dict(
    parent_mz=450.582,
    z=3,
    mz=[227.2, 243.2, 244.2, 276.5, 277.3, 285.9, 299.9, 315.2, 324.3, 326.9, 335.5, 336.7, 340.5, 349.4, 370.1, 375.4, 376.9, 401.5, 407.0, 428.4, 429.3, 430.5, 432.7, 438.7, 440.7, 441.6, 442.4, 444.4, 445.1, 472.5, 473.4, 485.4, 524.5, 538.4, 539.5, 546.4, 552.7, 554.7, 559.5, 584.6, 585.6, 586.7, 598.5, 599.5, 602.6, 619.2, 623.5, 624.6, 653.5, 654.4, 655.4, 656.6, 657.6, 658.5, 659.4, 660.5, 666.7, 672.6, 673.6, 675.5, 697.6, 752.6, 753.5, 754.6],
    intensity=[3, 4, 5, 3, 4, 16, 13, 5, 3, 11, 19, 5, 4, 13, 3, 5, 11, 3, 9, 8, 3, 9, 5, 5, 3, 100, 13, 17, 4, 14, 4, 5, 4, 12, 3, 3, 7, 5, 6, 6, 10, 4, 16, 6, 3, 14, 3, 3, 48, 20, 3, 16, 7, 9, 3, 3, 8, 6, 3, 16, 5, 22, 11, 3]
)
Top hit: IKNELVDYVEK
Estimated confidence: secure, 99%
Elemental formula: C61H100N14O20 | Explained intensity: 35% | Backbone bonds with an ion: 6 of 10
Marked peaks: 299.9 -> b5^2 | 349.4 -> b6^2 | 375.4 -> y3 | 376.9 -> y6^2 | 407.0 -> b7^2 | 485.4 -> b4 | 538.4 -> y4 | 539.5 -> y4+i | 598.5 -> b5 | 599.5 -> b5+i | 619.2 -> y10^2 | 653.5 -> y5 | 654.4 -> y5+i | 697.6 -> b6 | 752.6 -> y6 | 753.5 -> y6+i

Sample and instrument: Taxonomy: Selaginella moellendorffii. Sample conditions: run type: fraction series; material: green tissue; extract: native protein extract, size exclusion chromatography; fraction: SEC fraction 20. Protease used: trypsin. Acquisition instrument: Orbitrap Fusion Lumos. Fragment tolerance: 0.5 m/z.